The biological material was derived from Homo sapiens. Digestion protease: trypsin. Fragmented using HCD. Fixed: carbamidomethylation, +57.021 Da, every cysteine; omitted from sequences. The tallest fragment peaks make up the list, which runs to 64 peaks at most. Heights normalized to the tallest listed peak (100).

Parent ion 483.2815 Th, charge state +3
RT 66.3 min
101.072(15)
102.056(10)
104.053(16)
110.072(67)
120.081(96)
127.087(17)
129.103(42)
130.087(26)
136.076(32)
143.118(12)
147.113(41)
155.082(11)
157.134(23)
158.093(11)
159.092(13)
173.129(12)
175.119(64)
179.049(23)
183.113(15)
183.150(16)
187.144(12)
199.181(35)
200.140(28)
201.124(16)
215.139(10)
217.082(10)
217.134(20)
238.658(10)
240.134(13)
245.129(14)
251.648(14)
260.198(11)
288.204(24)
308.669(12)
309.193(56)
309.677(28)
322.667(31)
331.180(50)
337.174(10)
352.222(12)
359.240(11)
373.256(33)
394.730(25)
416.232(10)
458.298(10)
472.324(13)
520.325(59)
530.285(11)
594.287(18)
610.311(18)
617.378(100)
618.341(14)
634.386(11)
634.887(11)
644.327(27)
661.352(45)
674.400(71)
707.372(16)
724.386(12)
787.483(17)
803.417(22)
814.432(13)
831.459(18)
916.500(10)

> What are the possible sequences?
(carb)-HRPLNLGPFVVR
Match probability: 99%
Close rivals: -

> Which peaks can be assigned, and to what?
- 110.072: immonium H
- 120.081: immonium F
- 127.087: int. GP-28
- 155.082: int. GP
- 158.093: y1-17
- 175.119: y1
- 217.134: int. PF-28
- 245.129: int. PF
- 309.193: y5^2
- 322.667: b5-17^2
- 331.180: b5^2
- 337.174: b2
- 373.256: y3
- 416.232: b7^2
- 520.325: y4
- 530.285: b4-17
- 617.378: y5
- 634.386: y11^2
- 634.887: y11^2 iso1
- 644.327: b5-17
- 661.352: b5
- 674.400: y6
- 787.483: y7
- 814.432: b7-17
- 831.459: b7